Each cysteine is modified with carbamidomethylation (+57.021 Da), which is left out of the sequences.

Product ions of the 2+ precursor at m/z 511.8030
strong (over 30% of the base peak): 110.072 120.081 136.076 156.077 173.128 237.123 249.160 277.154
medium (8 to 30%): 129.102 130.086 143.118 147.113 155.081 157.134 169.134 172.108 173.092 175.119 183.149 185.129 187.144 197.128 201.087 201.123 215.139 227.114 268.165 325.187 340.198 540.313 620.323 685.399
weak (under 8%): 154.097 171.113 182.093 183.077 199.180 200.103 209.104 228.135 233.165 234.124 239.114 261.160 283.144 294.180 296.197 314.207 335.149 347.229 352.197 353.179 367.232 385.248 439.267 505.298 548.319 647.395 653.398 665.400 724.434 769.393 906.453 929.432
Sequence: QAGLITVLAH - high, 99%
Formula: C46H79N13O13; Monoisotopic mass: 1021.5920 Da; Mass error: -0.6 ppm; Precursor neutral mass: 1021.591 Da; Termini: one end was not made by the enzyme
Assignments:
* 156.077 = y1
* 110.072 = H immonium
* 227.114 = y2
* 340.198 = y3
* 540.313 = y5
* 172.108 = a2
* 200.103 = b2
* 314.207 = int ITV
* 353.179 = b4-17
* 209.104 = y2-18
* 182.093 = b2-18
* 183.077 = b2-17
* 665.400 = b7-18
* 385.248 = int GLIT
* 352.197 = b4-18
* 239.114 = b3-18
* 296.197 = int ITV-18
* 653.398 = y6
* 439.267 = y4

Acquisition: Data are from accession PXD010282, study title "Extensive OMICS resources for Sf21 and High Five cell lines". The study covers Spodoptera frugiperda and Trichoplusia ni. Conditions of this sample: strain: Sf21; material: cells; extract: tryptic peptides, high pH reversed-phase prefractionated; method: MaxQuant Andromeda peak list, HCD FTMS. enzyme=trypsin. Fragment peaks have been charge-reduced to 1+ wherever their charge could be determined.